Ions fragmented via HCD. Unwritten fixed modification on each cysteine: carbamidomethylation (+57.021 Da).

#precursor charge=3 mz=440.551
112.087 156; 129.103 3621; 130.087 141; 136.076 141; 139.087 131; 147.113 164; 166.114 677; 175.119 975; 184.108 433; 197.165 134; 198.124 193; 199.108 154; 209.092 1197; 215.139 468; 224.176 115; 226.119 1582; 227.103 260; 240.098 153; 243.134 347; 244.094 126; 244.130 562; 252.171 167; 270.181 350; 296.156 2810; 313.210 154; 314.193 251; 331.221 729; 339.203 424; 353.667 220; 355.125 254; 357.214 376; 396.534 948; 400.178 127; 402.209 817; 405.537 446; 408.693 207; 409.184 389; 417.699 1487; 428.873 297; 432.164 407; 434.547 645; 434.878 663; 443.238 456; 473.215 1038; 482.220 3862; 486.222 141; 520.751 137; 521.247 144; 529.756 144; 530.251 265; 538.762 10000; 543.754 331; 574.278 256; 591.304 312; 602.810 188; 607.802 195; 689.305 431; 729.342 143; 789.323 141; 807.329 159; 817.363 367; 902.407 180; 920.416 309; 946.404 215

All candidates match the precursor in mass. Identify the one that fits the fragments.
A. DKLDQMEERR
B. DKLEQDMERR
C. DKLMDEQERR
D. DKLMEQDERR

B: DKLEQDMERR.

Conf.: confident
Annotation:
| m/z | ion |
|---|---|
| 538.76 | y8++ |
| 482.22 | y7++ |
| 296.16 | y4++ |
| 226.12 | b2-H2O |
| 417.70 | y6++ |
| 473.22 | y7-H2O++ |
| 175.12 | y1 |
| 402.21 | y9+++ |
| 331.22 | y2 |
| 166.11 | y2++ |
| 434.88 | prec-NH3+++ |
| 434.55 | prec-H2O+++ |
| 244.13 | b2 |
| 215.14 | int. LE-CO |
| 443.24 | y3-NH3 |
| 689.31 | y5-NH3 |
| 339.20 | b3-H2O |
| 409.18 | y6-NH3++ |
| 357.21 | b3 |
| 817.36 | y6-NH3 |
| 243.13 | int. LE |
| 591.30 | y4 |
| 530.25 | y8-NH3++ |
| 227.10 | b2-NH3 |
| 574.28 | y4-NH3 |
| 314.19 | y2-NH3 |
| 353.67 | y5++ |
| 946.40 | y7-NH3 |
| 408.69 | y6-H2O++ |
| 602.81 | y9++ |
| 112.09 | immonium R-NH3 |
| 313.21 | y2-H2O |
| 529.76 | y8-H2O++ |
| 729.34 | b6 |
| 486.22 | int. LEQD |
| 244.09 | int. QD |